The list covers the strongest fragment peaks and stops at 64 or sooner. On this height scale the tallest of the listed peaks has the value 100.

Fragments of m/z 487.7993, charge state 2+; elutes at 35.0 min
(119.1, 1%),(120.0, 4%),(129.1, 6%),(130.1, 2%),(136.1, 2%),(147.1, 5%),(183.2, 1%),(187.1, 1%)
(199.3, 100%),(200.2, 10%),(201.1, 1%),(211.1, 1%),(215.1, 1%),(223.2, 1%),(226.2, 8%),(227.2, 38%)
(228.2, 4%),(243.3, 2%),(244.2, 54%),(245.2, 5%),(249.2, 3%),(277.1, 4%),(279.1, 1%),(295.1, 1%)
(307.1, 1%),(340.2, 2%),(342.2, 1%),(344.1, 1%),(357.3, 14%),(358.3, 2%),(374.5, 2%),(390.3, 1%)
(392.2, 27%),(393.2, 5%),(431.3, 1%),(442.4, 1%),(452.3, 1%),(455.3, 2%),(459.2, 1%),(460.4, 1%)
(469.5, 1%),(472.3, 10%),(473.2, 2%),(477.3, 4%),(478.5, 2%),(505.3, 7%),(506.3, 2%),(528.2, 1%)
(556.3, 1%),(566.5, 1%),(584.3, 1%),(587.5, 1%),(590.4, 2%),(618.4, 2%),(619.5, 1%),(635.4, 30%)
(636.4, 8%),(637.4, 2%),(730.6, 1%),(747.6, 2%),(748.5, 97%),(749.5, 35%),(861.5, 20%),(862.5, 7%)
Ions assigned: 147.1: y1 +K; 244.2: y2 +P; 357.3: y3 +L; 472.3: y4 +D; 635.4: y5 +Y; 748.5: y6 +I; 861.5: y7 +I; 227.2: b2 +II; 129.1: y1-H2O; 226.2: y2-H2O; 199.3: a2; 136.1: imm Y; 358.3: y3 iso1; 473.2: y4 iso1; 636.4: y5 iso1; 749.5: y6 iso1; 862.5: y7 iso1
Peptide call: IIIYDLPK [high, 99%]
Modifications: none | Formula: C48H79N9O12 | Monoisotopic mass: 973.5848 Da | Mass error: -0.8 ppm | Matched intensity: 78% | Bonds covered: 7 of 7 | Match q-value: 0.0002 | From protein: Uncharacterized protein (Ccel_2529, B8I692) | Location: 231-238 | Measured neutral mass: 973.584 Da

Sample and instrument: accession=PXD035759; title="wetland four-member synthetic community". Cell pellets lysed in SDS/DTT buffer at 60 °C, TCA/acetone precipitation, filter-aided sample preparation with Trypsin/LysC digestion; 2D-LC-MS/MS, label-free, on an Orbitrap instrument. Sample details: organism: Ruminiclostridium cellulolyticum + Desulfovibrio vulgaris + Methanospirillum hungatei + Methanosaeta concilii; strain: H10 + Hildenborough + JF-1 + GP6; material: cells (quad-culture cell pellet); medium: modified VM medium with 10 g/L cellulose. The peptides result from digestion with trypsin. Instrument: LTQ Orbitrap Elite (fragmentation by HCD). Fragment m/z values are accurate only to about 0.5.